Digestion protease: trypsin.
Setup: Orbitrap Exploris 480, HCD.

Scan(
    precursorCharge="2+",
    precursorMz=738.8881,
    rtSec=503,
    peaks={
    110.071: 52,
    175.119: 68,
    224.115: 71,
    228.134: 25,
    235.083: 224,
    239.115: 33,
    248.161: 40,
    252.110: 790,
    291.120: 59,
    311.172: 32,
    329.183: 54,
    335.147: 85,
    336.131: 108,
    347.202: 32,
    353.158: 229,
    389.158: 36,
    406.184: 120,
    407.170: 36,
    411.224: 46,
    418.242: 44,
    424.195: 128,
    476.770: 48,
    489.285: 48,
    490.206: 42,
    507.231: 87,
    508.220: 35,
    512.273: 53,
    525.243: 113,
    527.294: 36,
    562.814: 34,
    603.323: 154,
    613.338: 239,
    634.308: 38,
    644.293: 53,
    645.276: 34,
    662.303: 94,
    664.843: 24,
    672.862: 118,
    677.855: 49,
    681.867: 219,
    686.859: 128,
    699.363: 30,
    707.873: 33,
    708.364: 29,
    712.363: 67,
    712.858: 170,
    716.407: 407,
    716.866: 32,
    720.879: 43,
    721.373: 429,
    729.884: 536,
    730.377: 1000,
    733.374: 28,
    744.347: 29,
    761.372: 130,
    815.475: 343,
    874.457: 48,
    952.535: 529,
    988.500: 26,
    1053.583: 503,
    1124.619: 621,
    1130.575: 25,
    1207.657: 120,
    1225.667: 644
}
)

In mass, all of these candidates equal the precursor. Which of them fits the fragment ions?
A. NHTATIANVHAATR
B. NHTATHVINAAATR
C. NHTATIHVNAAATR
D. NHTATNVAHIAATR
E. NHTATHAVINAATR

NHTATHVINAAATR, candidate B. Matched b and y ions by option: 17 for A, 24 for B, 21 for C, 17 for D and 19 for E.

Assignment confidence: secure, 99%
Peak assignments: y1 at 175.119 | y3 at 347.202 | y4 at 418.242 | y6 at 603.323 | y7 at 716.407 | y8 at 815.475 | y9 at 952.535 | y9(2+) at 476.770 | y10 at 1053.583 | y10(2+) at 527.294 | y11 at 1124.619 | y11(2+) at 562.814 | y12 at 1225.667 | y12(2+) at 613.338 | y13(2+) at 681.867 | b2 at 252.110 | b3 at 353.158 | b4 at 424.195 | b5 at 525.243 | b6 at 662.303 | b7 at 761.372 | b8 at 874.457 | b9 at 988.500 | b11 at 1130.575 | y12-H2O at 1207.657 | y13-H2O(2+) at 672.862 | b2-NH3 at 235.083 | b3-H2O at 335.147 | b3-NH3 at 336.131 | b4-H2O at 406.184 | b4-NH3 at 407.170 | b5-H2O at 507.231 | b5-NH3 at 508.220 | b6-H2O at 644.293 | b6-NH3 at 645.276 | b7-NH3 at 744.347 | a2 at 224.115 | a6 at 634.308 | a7 at 733.374 | prec-H2O(2+) at 729.884 | prec-NH3(2+) at 730.377 | internal IN at 228.134 | internal HT at 239.115 | imm(H) at 110.071